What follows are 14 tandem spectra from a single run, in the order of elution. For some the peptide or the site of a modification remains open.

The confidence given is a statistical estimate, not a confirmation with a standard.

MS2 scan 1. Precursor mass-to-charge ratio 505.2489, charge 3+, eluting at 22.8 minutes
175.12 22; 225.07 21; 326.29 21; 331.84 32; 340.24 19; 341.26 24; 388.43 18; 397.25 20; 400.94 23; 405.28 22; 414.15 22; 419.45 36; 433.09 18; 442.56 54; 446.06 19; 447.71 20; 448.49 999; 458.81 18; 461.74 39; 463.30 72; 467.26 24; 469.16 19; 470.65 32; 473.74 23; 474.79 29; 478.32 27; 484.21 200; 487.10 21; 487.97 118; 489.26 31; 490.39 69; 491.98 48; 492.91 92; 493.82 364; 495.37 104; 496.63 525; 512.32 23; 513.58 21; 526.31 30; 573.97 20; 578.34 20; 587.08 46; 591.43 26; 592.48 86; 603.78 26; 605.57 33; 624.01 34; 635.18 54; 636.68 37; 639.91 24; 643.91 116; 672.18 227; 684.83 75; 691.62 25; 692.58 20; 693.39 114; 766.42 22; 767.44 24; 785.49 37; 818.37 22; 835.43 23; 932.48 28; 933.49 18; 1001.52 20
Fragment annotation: no assignments
Ranking: no reliable match

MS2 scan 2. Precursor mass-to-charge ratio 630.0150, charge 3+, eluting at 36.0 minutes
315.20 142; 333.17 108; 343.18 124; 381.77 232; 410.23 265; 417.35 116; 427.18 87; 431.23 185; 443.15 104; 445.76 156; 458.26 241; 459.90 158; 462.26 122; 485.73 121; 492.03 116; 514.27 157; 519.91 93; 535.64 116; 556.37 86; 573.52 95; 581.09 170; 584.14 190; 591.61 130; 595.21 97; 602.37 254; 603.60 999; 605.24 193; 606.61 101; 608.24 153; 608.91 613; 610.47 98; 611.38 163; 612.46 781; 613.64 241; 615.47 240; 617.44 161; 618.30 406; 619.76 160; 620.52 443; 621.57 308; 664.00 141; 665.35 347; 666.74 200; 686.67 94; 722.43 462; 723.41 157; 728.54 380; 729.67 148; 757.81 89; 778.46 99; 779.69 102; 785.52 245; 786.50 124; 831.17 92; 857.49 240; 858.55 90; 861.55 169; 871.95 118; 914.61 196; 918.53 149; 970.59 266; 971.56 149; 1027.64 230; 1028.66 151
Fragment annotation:
- y3+, 315.20
- b7++, 381.77
- b8++, 431.23
- y9++, 514.27
- y5+, 556.37
- b10++, 581.09
- y11-H2O++, 603.60
- y11++, 612.46
- b6+, 665.35
- y7+, 728.54
- y7+ isotope, 729.67
- y15++, 831.17
- b8+, 861.55
- y8+, 914.61
- y9+, 1027.64
- y9+ isotope, 1028.66
Ranking:
1) ARPEPNPVIE[+57.0215]GDLKPAK	35%
2) ARPEPNPVIEGD[+57.0215]LKPAK	15%
3) ARPE[+57.0215]PNPVIEGDLKPAK	10%
4) [+57.0215]-ARPEPNPVIEGDLKPAK	5%
5) anything else	35%
The fragments leave the site open.

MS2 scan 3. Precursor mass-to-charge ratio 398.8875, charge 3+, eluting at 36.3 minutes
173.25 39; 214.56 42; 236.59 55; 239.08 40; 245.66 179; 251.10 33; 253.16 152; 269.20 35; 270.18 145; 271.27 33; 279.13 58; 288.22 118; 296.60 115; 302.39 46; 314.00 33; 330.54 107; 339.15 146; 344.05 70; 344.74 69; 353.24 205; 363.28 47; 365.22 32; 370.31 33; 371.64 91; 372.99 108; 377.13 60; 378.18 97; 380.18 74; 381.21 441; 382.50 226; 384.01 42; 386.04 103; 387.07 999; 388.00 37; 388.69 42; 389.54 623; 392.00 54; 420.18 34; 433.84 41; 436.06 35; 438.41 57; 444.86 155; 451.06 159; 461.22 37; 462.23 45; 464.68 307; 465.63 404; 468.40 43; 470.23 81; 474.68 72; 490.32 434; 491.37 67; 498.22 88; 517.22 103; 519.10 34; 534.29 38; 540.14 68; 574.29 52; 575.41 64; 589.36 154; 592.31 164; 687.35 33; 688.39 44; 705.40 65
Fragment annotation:
- y4++, 245.66
- y2-H2O+, 270.18
- y2+, 288.22
- b4++, 296.60
- b5++, 353.24
- y3+, 389.54
- b3+, 420.18
- y7++, 470.23
- y4+, 490.32
- y4+ isotope, 491.37
- b4+, 592.31
- b5+, 705.40
Ranking:
1) QKYD[+57.0215]ITTLR	45%
2) [+57.0215]-QKYDITTLR	15%
3) QK[+57.0215]YDITTLR	10%
4) anything else	30%
The fragments leave the site open.

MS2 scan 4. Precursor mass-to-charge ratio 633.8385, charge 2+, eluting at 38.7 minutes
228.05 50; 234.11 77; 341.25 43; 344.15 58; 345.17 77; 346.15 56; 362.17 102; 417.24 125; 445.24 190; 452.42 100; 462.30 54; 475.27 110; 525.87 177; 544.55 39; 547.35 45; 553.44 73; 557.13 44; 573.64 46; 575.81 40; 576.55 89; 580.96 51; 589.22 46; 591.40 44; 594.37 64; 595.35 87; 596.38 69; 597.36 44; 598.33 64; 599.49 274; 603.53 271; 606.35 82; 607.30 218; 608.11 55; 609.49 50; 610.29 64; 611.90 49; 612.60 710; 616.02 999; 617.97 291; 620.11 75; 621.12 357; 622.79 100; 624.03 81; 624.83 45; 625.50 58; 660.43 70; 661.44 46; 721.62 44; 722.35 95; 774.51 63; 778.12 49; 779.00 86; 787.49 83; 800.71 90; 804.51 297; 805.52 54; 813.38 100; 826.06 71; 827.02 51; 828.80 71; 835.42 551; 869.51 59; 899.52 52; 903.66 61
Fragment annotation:
- y2+, 234.11
- y3-H2O+, 344.15
- y3-NH3+, 345.17
- y3+, 362.17
- b4-H2O+, 445.24
- y8++, 452.42
- y4+, 475.27
- y9++, 525.87
- y5+, 576.55
- a5+, 606.35
- b7-H2O+, 774.51
- y7-NH3+, 787.49
- y7+, 804.51
- y7+ isotope, 805.52
- y8+, 903.66
Ranking:
1) ESFVK[+43.0058]GTIQSK	55%
2) anything else	45%

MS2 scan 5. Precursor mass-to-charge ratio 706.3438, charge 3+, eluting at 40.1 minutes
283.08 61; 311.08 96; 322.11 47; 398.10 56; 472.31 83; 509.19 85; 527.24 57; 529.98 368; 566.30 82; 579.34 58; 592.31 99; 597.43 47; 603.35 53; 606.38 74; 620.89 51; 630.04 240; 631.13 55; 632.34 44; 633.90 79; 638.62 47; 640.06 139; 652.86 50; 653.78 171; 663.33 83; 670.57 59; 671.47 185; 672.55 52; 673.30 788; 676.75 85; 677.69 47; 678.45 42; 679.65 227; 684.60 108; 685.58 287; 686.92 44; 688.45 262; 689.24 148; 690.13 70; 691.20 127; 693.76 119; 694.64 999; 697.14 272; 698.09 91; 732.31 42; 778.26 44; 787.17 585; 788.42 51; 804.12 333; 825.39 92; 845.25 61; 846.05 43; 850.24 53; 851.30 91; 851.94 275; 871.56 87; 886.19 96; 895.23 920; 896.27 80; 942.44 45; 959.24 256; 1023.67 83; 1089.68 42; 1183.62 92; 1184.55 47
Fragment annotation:
- b4-H2O+, 311.08
- b5-H2O+, 398.10
- b6-H2O+, 527.24
- y9++, 529.98
- y11++, 630.04
- y18+++, 663.33
- y12++, 693.76
- y13++, 787.17
- y14++, 851.30
- y15-H2O++, 886.19
- y15++, 895.23
- b9-H2O+, 942.44
- y17++, 959.24
Ranking:
1) EAGASEWQTVN[+0.9840]NKPIQDTK	60%
2) EAGASEWQTVNNKPIQ[+0.9840]DTK	20%
3) EAGASEWQTVNN[+0.9840]KPIQDTK	15%
The fragments leave the site open.

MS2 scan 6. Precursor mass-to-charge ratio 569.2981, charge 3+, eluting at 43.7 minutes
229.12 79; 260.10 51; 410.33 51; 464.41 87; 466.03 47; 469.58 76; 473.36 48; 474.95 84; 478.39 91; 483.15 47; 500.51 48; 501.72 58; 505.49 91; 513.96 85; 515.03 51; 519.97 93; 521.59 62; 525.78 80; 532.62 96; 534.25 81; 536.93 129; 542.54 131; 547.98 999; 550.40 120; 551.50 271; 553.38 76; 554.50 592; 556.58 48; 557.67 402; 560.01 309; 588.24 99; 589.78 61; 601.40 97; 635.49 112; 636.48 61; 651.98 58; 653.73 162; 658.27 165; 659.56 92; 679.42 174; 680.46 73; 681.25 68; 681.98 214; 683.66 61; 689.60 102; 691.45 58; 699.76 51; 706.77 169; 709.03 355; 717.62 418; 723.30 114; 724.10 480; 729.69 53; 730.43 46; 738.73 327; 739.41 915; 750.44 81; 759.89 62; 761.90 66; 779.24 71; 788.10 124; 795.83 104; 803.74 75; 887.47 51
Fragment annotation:
- y7++, 410.33
- y8++, 474.95
- y9++, 532.62
- y4+, 534.25
- y5+, 635.49
- y5+ isotope, 636.48
- y11++, 653.73
- y12++, 717.62
- b7+, 887.47
Ranking:
1) SK[+57.0215]QLEDELATMQKK	40%
2) [+57.0215]-SKQLEDELATMQKK	20%
3) SKQLE[+57.0215]DELATMQKK	5%
4) anything else	35%
The fragments leave the site open.

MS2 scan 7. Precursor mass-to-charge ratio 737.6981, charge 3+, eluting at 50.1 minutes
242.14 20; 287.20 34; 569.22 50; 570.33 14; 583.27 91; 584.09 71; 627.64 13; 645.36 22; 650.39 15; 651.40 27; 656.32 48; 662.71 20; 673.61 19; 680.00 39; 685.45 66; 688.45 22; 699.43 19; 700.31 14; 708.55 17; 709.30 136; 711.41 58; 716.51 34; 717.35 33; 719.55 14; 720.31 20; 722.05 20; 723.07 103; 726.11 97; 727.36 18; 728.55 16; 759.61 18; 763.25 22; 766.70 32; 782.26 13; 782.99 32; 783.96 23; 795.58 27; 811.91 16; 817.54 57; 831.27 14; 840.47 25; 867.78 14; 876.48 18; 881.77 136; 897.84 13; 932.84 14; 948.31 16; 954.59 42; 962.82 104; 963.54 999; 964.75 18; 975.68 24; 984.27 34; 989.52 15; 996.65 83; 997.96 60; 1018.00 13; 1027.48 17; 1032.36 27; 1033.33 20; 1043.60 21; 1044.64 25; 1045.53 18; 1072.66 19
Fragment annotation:
- b2+, 287.20
- y12++, 709.30
- y13++, 766.70
- y15++, 881.77
- y16++, 962.82
Ranking:
1) [+57.0215]-TKYETDAIQRTEELEEAK	50%
2) TK[+57.0215]YETDAIQRTEELEEAK	40%
3) anything else	10%
The fragments leave the site open.

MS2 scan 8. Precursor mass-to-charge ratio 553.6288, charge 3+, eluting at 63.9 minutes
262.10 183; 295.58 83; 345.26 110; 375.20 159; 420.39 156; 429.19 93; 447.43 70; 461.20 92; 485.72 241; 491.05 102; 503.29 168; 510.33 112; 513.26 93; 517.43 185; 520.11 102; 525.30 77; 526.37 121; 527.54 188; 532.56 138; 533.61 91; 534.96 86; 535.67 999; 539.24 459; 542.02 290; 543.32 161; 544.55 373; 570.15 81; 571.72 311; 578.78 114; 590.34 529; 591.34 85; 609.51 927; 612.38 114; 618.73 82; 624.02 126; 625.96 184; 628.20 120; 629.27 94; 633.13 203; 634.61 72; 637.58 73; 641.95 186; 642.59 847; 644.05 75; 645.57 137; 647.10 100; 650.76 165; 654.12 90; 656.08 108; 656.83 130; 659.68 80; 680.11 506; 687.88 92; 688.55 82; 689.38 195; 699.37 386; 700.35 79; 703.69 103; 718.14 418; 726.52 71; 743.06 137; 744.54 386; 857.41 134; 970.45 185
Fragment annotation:
- y2+, 262.10
- y6++, 345.26
- y3+, 375.20
- b7++, 429.19
- b8++, 485.72
- y4+, 503.29
- b9-H2O++, 526.37
- b9++, 535.67
- b10++, 578.78
- y5+, 590.34
- y5+ isotope, 591.34
- b11++, 642.59
- y12++, 687.88
- y6+, 689.38
- b12++, 699.37
- b13++, 743.06
- y13++, 744.54
- b7+, 857.41
- b8+, 970.45
Ranking:
1) [+43.0058]-QLDEKEALVSQLSR	85%
2) anything else	15%

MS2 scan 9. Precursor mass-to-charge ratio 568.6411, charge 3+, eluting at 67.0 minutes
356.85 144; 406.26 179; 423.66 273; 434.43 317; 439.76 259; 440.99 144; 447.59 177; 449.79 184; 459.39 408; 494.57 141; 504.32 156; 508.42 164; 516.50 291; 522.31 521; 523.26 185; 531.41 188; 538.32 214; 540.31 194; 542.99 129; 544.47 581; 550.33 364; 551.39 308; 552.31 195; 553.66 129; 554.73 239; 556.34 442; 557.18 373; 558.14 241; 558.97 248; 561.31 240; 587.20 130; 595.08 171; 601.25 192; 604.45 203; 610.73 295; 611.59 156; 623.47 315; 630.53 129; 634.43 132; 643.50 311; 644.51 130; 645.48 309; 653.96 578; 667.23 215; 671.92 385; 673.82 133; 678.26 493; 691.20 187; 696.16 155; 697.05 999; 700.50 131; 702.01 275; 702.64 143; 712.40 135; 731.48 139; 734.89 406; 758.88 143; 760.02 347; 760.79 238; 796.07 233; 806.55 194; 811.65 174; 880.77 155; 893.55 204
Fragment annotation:
- y9++, 447.59
- b8++, 449.79
- y5+, 459.39
- b9-H2O++, 522.31
- b9++, 531.41
- b11++, 623.47
- y7+, 643.50
- y7+ isotope, 644.51
- b6+, 712.40
- y14++, 731.48
- b14-H2O++, 734.89
- y8+, 806.55
- y9+, 893.55
Ranking:
1) [+57.0215]-GQNVQQVSYAIGALAK	25%
2) anything else	75%

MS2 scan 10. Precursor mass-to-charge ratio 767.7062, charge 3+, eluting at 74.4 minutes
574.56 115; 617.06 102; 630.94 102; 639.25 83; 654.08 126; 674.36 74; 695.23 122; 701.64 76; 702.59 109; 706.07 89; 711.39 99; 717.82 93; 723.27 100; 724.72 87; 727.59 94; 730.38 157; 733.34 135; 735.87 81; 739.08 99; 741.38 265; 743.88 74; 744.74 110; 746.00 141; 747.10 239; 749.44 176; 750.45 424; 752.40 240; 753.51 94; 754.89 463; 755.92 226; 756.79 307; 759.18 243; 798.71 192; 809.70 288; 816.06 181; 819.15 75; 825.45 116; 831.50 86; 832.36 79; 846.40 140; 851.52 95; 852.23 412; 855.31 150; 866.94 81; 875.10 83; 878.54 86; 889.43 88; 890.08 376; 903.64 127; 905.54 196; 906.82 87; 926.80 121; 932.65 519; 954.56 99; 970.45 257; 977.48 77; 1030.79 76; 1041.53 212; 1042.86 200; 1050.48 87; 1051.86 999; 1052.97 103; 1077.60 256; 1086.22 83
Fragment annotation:
- b10++, 574.56
- b11++, 630.94
- b12++, 674.36
- y17+++, 701.64
- y11++, 727.59
- b13++, 739.08
- y13++, 798.71
- y6+, 825.45
- b16++, 903.64
- y15++, 905.54
- y7+, 954.56
- y8+, 1041.53
- y17++, 1051.86
Ranking:
1) AQYETIAAK[+57.0215]NISEAEEWYK	70%
2) anything else	30%

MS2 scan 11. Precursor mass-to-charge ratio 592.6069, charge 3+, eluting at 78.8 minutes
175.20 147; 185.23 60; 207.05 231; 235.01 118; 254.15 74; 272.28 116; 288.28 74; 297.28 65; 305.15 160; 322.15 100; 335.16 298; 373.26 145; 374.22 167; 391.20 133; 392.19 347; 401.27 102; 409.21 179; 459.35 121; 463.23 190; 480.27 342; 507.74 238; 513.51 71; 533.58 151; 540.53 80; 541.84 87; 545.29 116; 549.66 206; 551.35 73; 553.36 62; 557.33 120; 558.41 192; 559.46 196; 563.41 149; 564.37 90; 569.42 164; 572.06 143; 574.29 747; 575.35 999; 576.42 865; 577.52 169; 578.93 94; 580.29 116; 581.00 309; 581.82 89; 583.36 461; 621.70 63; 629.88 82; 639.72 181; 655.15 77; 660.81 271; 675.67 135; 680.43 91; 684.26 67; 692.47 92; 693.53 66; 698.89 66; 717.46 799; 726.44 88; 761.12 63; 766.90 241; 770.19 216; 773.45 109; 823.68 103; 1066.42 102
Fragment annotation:
- y1+, 175.20
- y5++, 297.28
- y2-NH3+, 305.15
- y2+, 322.15
- y3-H2O+, 391.20
- y3-NH3+, 392.19
- y3+, 409.21
- y4-NH3+, 463.23
- y4+, 480.27
- y5-H2O+, 575.35
- b11-H2O++, 583.36
- y11++, 629.88
- b6+, 655.15
- y12++, 680.43
- b13++, 684.26
- y6+, 692.47
- y14++, 773.45
- b10-H2O+, 1066.42
Ranking:
1) ETADTDTAEQVIASFR and a sodium ion in place of a proton (+21.982 Da), position not fixed by the fragments	90%

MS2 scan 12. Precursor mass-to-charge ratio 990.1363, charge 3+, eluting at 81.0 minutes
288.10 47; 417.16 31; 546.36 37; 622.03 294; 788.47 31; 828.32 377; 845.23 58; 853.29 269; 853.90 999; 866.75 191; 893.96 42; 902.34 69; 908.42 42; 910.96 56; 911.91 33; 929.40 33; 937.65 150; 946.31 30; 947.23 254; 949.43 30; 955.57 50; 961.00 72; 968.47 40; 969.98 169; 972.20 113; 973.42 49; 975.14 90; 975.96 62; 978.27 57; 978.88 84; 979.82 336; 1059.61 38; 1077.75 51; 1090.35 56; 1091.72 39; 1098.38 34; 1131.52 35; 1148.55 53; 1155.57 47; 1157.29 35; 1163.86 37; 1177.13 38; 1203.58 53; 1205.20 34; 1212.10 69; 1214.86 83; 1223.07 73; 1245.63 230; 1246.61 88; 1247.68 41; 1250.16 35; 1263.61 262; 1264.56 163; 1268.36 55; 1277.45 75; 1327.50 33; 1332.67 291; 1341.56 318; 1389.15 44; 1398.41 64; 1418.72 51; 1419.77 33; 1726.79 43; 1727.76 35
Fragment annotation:
- y2+, 288.10
- y3+, 417.16
- y4+, 546.36
- y10++, 622.03
- y6+, 788.47
- y21+++, 828.32
- y14++, 853.90
- y22+++, 866.75
- y15++, 910.96
- y16-H2O++, 937.65
- b17-H2O++, 968.47
- b9-H2O+, 1059.61
- y19++, 1090.35
- b10-NH3+, 1131.52
- b10+, 1148.55
- y20++, 1163.86
- b21++, 1212.10
- b11-H2O+, 1245.63
- b11-H2O+ isotope, 1246.61
- b11+, 1263.61
- b11+ isotope, 1264.56
- b23++, 1341.56
- b15+, 1726.79
- b15+ isotope, 1727.76
Ranking:
1) ELEDRFASEAN[+0.9840]GYQDNIARLEEEIR	90%

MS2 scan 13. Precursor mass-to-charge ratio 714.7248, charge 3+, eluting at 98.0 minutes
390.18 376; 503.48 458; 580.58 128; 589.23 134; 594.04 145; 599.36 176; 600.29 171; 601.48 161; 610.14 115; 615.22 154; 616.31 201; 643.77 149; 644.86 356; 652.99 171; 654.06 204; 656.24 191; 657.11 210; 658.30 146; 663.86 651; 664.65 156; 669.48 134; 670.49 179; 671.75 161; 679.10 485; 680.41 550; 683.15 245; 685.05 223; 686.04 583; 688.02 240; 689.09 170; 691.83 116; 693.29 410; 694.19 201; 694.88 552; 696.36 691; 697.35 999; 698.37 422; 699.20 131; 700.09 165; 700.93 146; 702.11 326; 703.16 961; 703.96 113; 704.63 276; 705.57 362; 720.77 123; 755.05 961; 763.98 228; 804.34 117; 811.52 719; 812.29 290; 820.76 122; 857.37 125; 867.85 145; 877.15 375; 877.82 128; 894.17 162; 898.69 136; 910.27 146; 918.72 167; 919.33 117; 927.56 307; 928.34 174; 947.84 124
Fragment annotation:
- y3+, 390.18
- y4+, 503.48
- b10++ or y5-NH3+, 599.36
- y5+, 616.31
- b11++, 663.86
- y6+, 703.16
- b13++, 763.98
- b14++, 820.76
- b15++, 877.15
- b16++, 927.56
Ranking:
1) [+57.0215]-ISVPRDVMLEELSLLTNR	35%
2) ISVPRDVM[+57.0215]LEELSLLTNR	15%
3) ISVPRDVMLE[+57.0215]ELSLLTNR	10%
4) ISVPRD[+57.0215]VMLEELSLLTNR	5%
5) anything else	35%
The fragments leave the site open.

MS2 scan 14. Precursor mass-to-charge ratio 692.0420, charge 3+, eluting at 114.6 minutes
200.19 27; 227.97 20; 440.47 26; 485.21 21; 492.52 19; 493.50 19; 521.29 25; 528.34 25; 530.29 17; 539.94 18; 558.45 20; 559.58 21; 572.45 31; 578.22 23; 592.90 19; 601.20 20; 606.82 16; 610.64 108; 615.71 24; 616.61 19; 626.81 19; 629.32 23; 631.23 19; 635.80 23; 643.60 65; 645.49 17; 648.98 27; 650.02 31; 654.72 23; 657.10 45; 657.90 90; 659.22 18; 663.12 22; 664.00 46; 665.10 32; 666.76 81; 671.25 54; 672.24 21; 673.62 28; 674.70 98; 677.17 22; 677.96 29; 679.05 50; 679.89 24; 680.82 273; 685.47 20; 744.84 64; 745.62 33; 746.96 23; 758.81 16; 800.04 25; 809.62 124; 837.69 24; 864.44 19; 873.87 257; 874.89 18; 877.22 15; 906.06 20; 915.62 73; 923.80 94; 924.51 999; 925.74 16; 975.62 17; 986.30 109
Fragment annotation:
- a2+, 200.19
- y4-H2O+, 528.34
- y9++, 558.45
- y11++, 643.60
- y12++, 679.05
- y15++, 873.87
- y16++, 923.80
Ranking:
1) NLTEEMAGLDEIIVK[+57.0215]LTK	30%
2) anything else	70%

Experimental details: organism=Mus musculus. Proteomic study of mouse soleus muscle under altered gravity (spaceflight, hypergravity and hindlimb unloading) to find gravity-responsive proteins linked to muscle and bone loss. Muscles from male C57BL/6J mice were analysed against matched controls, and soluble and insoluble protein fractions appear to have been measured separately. Conditions of this sample: strain: C57BL/6J; material: soleus muscle; treatment: hindlimb unloading. Digested with trypsin. Run on LTQ Orbitrap Elite. Fragment m/z values are accurate only to about 0.5.